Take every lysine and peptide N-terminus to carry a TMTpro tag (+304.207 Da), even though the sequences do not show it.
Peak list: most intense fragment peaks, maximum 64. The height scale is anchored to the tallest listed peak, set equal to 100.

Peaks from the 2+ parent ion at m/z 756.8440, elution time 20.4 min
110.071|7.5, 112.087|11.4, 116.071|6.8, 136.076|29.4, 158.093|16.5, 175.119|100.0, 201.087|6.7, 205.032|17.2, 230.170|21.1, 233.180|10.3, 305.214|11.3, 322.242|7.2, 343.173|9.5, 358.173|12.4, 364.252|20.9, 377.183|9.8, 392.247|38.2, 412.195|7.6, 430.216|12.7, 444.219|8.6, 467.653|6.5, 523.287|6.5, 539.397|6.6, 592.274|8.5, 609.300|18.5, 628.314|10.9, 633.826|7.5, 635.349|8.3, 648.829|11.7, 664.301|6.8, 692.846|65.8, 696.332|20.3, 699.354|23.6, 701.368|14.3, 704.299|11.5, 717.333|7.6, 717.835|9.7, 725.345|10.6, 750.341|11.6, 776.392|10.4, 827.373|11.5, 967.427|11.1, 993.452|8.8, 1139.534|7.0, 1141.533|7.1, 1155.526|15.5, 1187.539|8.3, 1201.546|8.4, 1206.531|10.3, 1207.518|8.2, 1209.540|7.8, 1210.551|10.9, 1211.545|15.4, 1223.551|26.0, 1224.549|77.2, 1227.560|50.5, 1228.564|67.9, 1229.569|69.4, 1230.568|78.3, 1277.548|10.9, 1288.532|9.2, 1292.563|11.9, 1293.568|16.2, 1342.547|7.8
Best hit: SMM[+15.9949]M[+15.9949]SYAAER, probability 65%; else SM[+15.9949]M[+15.9949]MSYAAER, probability 30%
From protein: Protein SON (SON, P18583); Residues: 998-1007
Matched peaks for the leading candidate:
112.087 → imm. R-NH3
136.076 → imm. Y
158.093 → y1-NH3
175.119 → y1
305.214 → intact tag
358.173 → y3-NH3
364.252 → a1
392.247 → b1
523.287 → b2
592.274 → y5-NH3
609.300 → y5
696.332 → y6

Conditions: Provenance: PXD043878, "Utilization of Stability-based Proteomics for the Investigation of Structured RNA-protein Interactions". Taxon: Homo sapiens. Recorded for this sample: strain: LNCaP; material: nuclear lysate. Digestion enzyme: trypsin. Instrument and fragmentation method: Orbitrap Exploris 480, HCD.